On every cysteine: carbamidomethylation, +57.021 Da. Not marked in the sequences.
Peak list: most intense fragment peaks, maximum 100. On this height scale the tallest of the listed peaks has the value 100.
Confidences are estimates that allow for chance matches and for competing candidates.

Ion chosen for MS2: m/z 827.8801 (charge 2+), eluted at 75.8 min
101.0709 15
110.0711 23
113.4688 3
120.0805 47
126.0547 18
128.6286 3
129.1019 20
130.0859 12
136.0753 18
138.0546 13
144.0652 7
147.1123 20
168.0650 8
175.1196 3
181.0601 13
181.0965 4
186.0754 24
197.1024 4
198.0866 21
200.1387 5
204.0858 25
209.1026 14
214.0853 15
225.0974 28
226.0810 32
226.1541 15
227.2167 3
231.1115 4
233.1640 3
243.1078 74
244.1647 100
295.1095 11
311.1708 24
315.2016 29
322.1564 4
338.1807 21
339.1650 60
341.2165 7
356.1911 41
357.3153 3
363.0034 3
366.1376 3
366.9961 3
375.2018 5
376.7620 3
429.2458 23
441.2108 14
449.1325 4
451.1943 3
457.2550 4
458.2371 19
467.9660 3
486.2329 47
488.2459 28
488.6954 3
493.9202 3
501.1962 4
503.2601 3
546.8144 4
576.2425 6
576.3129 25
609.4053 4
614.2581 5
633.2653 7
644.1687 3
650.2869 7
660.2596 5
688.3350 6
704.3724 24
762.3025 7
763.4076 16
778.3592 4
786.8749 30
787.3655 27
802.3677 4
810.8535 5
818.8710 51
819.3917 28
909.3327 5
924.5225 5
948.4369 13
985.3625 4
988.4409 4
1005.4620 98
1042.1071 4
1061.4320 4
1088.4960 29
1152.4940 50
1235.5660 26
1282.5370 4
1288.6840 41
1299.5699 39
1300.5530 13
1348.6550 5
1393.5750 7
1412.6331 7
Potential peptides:
* QNLFM[+15.9949]GEDQFNAPK, 0.99
PTMs: oxidation on M5
Chemical formula: C72H107N19O24S
Monoisotopic mass: 1653.7457 Da
Precursor mass error: -0.0 ppm
Explained intensity: 65%
Bond coverage: 12 of 13
Protein: Pantetheinase (VNN1, F6Z129)
Location: 180-193
Species: Equus caballus
Order not fixed by the main ion series: Q1-N2
Fragment annotation: 101.0709 is a1; 120.0805 is F immonium; 129.1019 is y1-H2O; 130.0859 is y1-NH3; 147.1123 is y1; 225.0974 is b2-H2O; 226.0810 is b2-NH3; 226.1541 is y2-H2O; 243.1078 is b2; 244.1647 is y2; 295.1095 is FM[+15.9949] internal; 315.2016 is y3; 338.1807 is b3-H2O; 339.1650 is b3-NH3; 356.1911 is b3; 375.2018 is NLF internal; 429.2458 is y4; 449.1325 is M[+15.9949]GED internal; 486.2329 is b4-NH3; 503.2601 is b4; 576.3129 is y5; 633.2653 is b5-NH3; 650.2869 is b5; 704.3724 is y6; 802.3677 is y7-NH3; 818.8710 is precursor-H2O++; 819.3917 is y7; 948.4369 is y8; 988.4409 is y9-NH3; 1005.4620 is y9; 1061.4320 is b9-H2O; 1088.4960 is y10-CH4SO; 1152.4940 is y10; 1235.5660 is y11-CH4SO; 1282.5370 is y11-NH3; 1299.5699 is y11; 1348.6550 is y12-CH4SO; 1393.5750 is b12-H2O; 1412.6331 is y12

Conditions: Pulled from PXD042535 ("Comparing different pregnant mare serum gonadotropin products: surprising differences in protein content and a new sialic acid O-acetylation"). The sample derives from Equus caballus. Recorded for this sample: material: pregnant mare serum gonadotropin product; product: company D. Protein digestion was performed with trypsin. The instrument in this experiment was Q Exactive.